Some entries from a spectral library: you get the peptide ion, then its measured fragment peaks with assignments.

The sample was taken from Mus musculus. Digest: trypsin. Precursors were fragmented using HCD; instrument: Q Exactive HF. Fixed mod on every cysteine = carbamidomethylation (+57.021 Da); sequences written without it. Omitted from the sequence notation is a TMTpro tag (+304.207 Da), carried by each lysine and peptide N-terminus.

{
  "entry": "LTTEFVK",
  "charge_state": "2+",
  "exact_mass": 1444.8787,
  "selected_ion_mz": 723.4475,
  "mz_values": [120.081,136.062,136.076,139.087,155.081,157.097,167.082,173.150,175.119,178.167,185.092,203.103,219.148,222.157,227.103,230.170,231.098,232.177,233.174,233.180,248.194,250.201,274.690,290.184,296.124,297.201,303.178,304.212,304.231,305.214,314.135,322.241,323.225,332.145,348.257,374.236,376.252,378.166,388.288,390.304,404.283,417.295,418.298,451.220,451.320,457.210,461.203,461.304,468.295,475.320,479.214,491.351,501.335,519.346,543.339,548.372,550.389,558.357,562.351,576.367,592.400,602.384,620.394,697.457,703.430,705.409,714.945,721.442,726.975,731.426,749.437,808.488,826.501,840.456,852.477,868.509,874.476,878.493,896.506,927.547,967.579,977.561,995.574,1013.584,1028.595,1059.594,1062.606,1141.677,1213.713,1216.722,1267.730,1268.733,1271.743,1272.753,1273.750,1284.751,1285.750,1289.763,1290.767,1291.770],
  "intensity_values": [8,2,2,2,2,3,3,8,5,4,4,2,2,3,4,44,3,9,2,19,5,2,2,2,2,4,3,2,8,60,5,2,14,3,3,2,2,4,17,50,2,4,88,2,100,5,3,3,3,7,3,4,5,29,3,2,31,2,2,5,4,9,17,29,2,6,2,13,3,13,61,5,9,2,3,14,2,3,47,10,6,3,23,4,15,2,2,5,2,4,3,3,2,2,4,7,16,13,13,20],
  "ion": ["imm F","","","","","","","","","","int. TT-H2O","int. TT","","","","","int. TE","","","","","","","","","","","","","whole tag","int. TTE-H2O","","","int. TTE","","","","int. TEF","","a1","","","b1","","y1","","","","","","int. TTEF","a2","b2-H2O","b2","","","y2","","","","a3","b3-H2O","b3","y3","","","","a4","","b4-H2O","b4","y4-H2O","y4","","","a5","","b5-H2O","b5","y5","a6","b6-H2O","b6","","y6","","","","","","","","","","","","","","",""]
}
Probability: 99%